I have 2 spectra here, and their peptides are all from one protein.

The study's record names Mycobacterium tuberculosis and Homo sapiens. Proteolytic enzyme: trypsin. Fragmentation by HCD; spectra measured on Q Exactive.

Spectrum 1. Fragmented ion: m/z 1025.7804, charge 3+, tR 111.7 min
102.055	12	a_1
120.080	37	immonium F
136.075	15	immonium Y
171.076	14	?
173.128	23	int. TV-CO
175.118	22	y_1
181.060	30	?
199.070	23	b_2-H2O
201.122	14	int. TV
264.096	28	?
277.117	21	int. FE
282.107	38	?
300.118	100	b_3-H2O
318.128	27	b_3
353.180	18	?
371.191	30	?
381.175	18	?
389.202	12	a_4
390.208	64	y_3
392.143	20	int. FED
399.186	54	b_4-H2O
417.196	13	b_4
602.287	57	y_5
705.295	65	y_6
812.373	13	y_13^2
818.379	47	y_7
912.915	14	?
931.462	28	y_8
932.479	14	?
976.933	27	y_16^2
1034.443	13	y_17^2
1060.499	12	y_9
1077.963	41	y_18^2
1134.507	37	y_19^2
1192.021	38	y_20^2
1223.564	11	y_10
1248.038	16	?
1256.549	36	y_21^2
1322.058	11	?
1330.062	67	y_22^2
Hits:
  ESTVFEDLSDEAERDEYELLCPDNTR | confident

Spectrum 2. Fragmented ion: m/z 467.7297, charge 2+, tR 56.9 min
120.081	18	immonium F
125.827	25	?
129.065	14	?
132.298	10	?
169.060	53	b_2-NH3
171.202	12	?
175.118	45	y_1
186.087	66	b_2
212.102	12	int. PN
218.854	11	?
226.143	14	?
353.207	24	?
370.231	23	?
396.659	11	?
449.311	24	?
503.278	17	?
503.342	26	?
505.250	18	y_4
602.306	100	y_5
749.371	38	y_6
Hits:
  GQFPNLCR | confident

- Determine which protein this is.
  Lactotransferrin (LTF, P02788, Homo sapiens).

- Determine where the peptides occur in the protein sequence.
  GQFPNLCR (183-190), ESTVFEDLSDEAERDEYELLCPDNTR (230-255).

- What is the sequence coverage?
  The peptides cover 34 of the 710 residues, i.e. 5%.